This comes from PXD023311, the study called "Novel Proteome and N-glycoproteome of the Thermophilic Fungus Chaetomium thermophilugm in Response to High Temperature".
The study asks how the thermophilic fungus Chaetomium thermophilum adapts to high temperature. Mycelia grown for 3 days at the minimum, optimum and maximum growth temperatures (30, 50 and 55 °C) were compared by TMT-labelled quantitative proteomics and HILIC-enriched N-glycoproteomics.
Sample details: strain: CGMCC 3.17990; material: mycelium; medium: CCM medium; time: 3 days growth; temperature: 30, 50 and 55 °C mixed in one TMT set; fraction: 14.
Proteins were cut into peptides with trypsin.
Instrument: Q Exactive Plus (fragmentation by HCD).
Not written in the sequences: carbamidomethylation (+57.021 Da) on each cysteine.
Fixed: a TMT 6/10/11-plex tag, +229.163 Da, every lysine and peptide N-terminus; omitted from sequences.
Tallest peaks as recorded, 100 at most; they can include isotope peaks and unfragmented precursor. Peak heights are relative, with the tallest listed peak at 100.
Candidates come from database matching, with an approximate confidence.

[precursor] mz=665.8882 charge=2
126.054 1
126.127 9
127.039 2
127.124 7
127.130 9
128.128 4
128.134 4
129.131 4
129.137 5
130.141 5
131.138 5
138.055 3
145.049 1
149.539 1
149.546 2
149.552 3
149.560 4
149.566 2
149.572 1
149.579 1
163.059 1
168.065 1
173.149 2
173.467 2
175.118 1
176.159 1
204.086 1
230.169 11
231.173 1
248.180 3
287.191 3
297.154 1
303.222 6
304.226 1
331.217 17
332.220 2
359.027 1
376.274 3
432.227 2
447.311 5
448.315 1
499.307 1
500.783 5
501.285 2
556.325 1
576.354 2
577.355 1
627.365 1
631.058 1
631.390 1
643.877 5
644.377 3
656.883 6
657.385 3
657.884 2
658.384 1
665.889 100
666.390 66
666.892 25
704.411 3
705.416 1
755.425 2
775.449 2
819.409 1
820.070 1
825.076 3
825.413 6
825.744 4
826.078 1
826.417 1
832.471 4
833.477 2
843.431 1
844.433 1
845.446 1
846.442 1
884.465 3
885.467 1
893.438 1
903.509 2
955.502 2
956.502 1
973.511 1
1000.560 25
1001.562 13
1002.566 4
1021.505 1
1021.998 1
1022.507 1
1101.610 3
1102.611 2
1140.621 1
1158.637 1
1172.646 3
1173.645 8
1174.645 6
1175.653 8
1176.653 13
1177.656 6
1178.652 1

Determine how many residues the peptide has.
9 residues in total.

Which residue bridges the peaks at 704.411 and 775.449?
The difference is 71.038, which corresponds to alanine (A), residue mass 71.037.

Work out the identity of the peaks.
- 376.274: y1
- 447.311: y2
- 576.354: y3
- 704.411: y4
- 775.449: y5
- 832.471: y6
- 903.509: y7
- 1000.560: y8
- 500.783: y8^2
- 331.217: b1
- 499.307: b3
- 556.325: b4
- 627.365: b5
- 755.425: b6
- 884.465: b7
- 955.502: b8
- 303.222: a1
- 656.883: p-H2O^2
- 665.889: p^2
- 297.154: internal PAGA
- 230.169: intact tag
- 126.127: reporter
- 127.124: reporter
- 127.130: reporter
- 128.128: reporter
- 128.134: reporter
- 129.131: reporter
- 129.137: reporter
- 130.141: reporter
- 131.138: reporter
- 231.173: intact tag+i
- 304.226: a1+i
- 332.220: b1+i
- 448.315: y2+i
- 501.285: y8^2+i
- 577.355: y3+i
- 657.385: p-H2O^2+i
- 657.884: p-H2O^2+2i
- 658.384: p-H2O^2+3i
- 666.390: p^2+i
- 666.892: p^2+2i
- 705.416: y4+i
- 833.477: y6+i
- 885.467: b7+i
- 956.502: b8+i
- 1001.562: y8+i
- 1002.566: y8+2i

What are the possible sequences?
  TPAGAQEAK (confidence 0.99)

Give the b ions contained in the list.
b1, b3, b4, b5, b6, b7 and b8.

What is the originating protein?
Putative RNA binding protein (CTHT_0014730, G0S1T3, Chaetomium thermophilum), residues 179 to 187.

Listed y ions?
y1, y2, y3, y4, y5, y6, y7 and y8.

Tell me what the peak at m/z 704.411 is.
It is y4 at m/z 704.411: the last 4 residues (QEAK), charge 1+.